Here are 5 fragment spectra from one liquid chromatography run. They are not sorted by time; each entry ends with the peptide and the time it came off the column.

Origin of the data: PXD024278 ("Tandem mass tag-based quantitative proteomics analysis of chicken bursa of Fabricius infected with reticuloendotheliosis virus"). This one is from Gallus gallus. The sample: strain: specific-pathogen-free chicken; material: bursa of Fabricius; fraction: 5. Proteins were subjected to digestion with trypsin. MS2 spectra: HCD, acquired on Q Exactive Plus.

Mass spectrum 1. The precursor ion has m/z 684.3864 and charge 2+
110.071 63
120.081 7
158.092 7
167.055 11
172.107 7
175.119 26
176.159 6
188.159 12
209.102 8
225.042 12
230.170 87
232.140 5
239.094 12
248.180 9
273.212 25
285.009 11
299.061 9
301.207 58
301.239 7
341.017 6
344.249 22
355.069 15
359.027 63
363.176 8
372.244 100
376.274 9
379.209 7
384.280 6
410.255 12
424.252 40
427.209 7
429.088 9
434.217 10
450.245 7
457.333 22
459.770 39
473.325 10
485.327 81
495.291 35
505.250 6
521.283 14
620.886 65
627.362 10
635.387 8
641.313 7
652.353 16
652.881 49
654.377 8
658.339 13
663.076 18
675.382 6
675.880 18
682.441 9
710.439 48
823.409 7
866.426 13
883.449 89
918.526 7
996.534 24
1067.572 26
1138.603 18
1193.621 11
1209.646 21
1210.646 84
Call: (tmt)-AALPQHAAFGR
Conf.: 0.90
Close rivals: nothing close
Fragment assignments:
110.071 imm H
120.081 imm F
158.092 y1-NH3
175.119 y1
209.102 int(HA)
230.170 tag ion
232.140 y2
273.212 a1
301.207 b1
344.249 a2
363.176 int(PQH)
372.244 b2
379.209 y3
424.252 b6++
427.209 int(HAAF)
434.217 int(PQHA)
450.245 y4
457.333 a3
459.770 b7++
485.327 b3
495.291 b8++
505.250 int(PQHAA)
521.283 y5
641.313 y6-NH3
658.339 y6
675.382 parent-H2O++
675.880 parent-NH3++
682.441 a5
710.439 b5
866.426 y8-NH3
883.449 y8
918.526 b7
996.534 y9
1067.572 y10
RT (min): 15.0

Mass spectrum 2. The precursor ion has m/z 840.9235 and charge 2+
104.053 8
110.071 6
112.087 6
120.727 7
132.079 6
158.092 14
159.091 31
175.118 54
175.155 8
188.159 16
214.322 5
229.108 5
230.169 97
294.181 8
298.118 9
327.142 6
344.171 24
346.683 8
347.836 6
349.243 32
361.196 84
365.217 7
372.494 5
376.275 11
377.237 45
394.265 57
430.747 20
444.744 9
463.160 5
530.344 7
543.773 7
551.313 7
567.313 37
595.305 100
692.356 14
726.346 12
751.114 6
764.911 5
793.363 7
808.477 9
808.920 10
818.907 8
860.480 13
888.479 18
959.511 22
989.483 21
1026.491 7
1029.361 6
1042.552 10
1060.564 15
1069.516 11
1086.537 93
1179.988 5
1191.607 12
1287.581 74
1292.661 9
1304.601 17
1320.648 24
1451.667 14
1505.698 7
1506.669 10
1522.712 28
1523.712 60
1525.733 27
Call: (tmt)-FW(diox)PPVATMEWR
Conf.: 0.90
Close rivals: nothing close
Fragment assignments:
104.053 imm M
112.087 imm R-NH3
158.092 y1-NH3
159.091 imm W
175.118 y1
230.169 tag ion
294.181 int(PPV)
344.171 y2-NH3
349.243 a1
361.196 y2
365.217 int(PPVA)
377.237 b1
543.773 y9++
567.313 a2
595.305 b2
692.356 b3
793.363 y6
860.480 a5
888.479 b5
959.511 b6
989.483 y8
1042.552 b7-H2O
1060.564 b7
1069.516 y9-NH3
1086.537 y9
1191.607 b8
1287.581 y10-NH3
1304.601 y10
1320.648 b9
RT (min): 31.9

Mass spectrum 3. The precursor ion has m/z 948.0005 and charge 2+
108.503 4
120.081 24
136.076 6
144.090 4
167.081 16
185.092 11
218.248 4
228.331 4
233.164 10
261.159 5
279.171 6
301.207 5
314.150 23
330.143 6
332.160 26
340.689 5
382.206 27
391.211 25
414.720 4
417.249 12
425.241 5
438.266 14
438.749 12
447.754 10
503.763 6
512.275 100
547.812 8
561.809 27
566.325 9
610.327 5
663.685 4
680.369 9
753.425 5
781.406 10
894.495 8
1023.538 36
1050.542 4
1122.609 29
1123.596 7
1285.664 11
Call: (tmt)-AHQNTLEVYPSFLF
Conf.: 0.99
Close rivals: nothing close
Fragment assignments:
120.081 imm F
136.076 imm Y
167.081 int(PS-H2O)
185.092 int(PS)
261.159 y2-H2O
279.171 y2
301.207 b1
314.150 int(PSF-H2O)
332.160 int(PSF)
438.266 b2
503.763 b7-NH3++
512.275 b7++
561.809 b8++
566.325 b3
610.327 y5
680.369 b4
753.425 a5
781.406 b5
894.495 b6
1023.538 b7
1122.609 b8
1285.664 b9
RT (min): 33.4

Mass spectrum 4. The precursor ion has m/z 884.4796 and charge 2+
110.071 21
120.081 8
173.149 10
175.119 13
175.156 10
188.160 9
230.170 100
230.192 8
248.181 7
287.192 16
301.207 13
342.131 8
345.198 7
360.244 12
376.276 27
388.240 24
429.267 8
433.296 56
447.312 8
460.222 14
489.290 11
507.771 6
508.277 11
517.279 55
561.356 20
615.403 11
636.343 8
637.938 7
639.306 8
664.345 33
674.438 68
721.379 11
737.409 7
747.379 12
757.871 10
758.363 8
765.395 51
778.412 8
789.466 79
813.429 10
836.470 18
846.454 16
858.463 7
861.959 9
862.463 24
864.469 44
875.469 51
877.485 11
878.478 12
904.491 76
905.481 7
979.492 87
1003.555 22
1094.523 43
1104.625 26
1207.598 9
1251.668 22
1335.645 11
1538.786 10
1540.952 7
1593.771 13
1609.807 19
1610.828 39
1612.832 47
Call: (tmt)-GTEFTVN(deam)DLQGK(tmt)
Conf.: 0.99
Close rivals: nothing close
Fragment assignments:
120.081 imm F
230.170 tag ion
287.192 b1
360.244 a2
376.276 y1
388.240 b2
433.296 y2
489.290 a3
517.279 b3
561.356 y3
664.345 b4
674.438 y4
747.379 b5-H2O
765.395 b5
789.466 y5
836.470 a6
846.454 b6-H2O
864.469 b6
875.469 parent-H2O++
904.491 y6
979.492 b7
1003.555 y7
1094.523 b8
1104.625 y8
1207.598 b9
1251.668 y9
1335.645 b10
RT (min): 22.4

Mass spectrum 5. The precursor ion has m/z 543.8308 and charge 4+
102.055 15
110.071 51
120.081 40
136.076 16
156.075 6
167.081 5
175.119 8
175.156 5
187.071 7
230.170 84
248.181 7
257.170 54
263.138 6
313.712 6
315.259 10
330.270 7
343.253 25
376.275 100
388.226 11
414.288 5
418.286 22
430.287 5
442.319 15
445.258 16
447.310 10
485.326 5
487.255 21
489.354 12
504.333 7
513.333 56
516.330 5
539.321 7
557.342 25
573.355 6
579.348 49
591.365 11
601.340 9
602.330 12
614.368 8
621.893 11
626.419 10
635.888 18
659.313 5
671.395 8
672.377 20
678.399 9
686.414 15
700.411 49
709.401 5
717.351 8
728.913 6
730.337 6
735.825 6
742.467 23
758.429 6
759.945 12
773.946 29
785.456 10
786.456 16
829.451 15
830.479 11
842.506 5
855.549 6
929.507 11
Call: (tmt)-LVN(deam)GGEK(tmt)LEFLHK(tmt)
Conf.: 0.99
Close rivals: nothing close
Fragment assignments:
102.055 imm E
110.071 imm H
120.081 imm F
187.071 int(GE)
230.170 tag ion
257.170 y2++
313.712 y3++
315.259 a1
343.253 b1
376.275 y1
442.319 b2
513.333 y2
539.321 y10+++
557.342 b3
579.348 b7++
614.368 b4
626.419 y3
635.888 b8++
671.395 b5
700.411 b9++
773.946 b10++
830.479 b11++
RT (min): 26.6